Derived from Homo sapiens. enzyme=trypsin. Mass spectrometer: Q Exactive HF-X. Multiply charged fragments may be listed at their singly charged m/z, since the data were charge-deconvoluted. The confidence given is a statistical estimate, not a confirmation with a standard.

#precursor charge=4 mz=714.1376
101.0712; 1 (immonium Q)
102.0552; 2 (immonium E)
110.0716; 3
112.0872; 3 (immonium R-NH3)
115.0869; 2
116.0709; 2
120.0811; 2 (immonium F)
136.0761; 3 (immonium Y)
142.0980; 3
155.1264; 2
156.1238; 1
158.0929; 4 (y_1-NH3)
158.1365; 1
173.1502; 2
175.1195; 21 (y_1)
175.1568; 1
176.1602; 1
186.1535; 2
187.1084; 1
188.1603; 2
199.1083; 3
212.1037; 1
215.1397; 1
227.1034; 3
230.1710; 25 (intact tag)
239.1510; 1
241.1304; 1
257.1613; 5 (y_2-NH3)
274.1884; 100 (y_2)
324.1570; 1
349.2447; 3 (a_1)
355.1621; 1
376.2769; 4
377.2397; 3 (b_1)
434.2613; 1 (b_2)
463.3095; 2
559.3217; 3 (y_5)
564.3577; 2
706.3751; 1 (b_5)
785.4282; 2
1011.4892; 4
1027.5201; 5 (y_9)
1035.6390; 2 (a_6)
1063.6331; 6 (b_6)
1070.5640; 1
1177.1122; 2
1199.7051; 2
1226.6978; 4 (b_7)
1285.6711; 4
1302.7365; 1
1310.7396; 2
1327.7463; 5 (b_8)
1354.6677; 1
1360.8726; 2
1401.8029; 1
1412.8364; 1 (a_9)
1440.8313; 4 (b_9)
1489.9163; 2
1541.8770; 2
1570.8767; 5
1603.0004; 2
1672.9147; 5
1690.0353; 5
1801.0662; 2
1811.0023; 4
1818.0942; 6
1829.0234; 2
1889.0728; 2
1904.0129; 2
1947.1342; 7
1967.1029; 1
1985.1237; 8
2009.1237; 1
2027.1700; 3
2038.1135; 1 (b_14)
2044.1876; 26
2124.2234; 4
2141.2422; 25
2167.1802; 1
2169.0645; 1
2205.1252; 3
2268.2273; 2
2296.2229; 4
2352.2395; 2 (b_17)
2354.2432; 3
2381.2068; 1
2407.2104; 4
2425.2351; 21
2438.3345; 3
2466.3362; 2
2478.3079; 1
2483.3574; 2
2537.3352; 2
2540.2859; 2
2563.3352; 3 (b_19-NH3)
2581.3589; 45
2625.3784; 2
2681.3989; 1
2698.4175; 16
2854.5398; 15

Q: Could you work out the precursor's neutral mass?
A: Taking the proton mass 1.00728 off the m/z and then multiplying by 4 gives 2852.521 Da.

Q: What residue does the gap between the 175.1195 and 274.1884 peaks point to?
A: Measured gap 99.0689 versus residue mass 99.0684: a match to valine (V).

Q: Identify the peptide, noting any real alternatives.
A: (tmt)-FGTGNK(tmt)YTLETRPNQEGIDVR
P(correct): 0.99
Runners-up: n/a

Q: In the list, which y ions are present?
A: y1, y2, y5 and y9.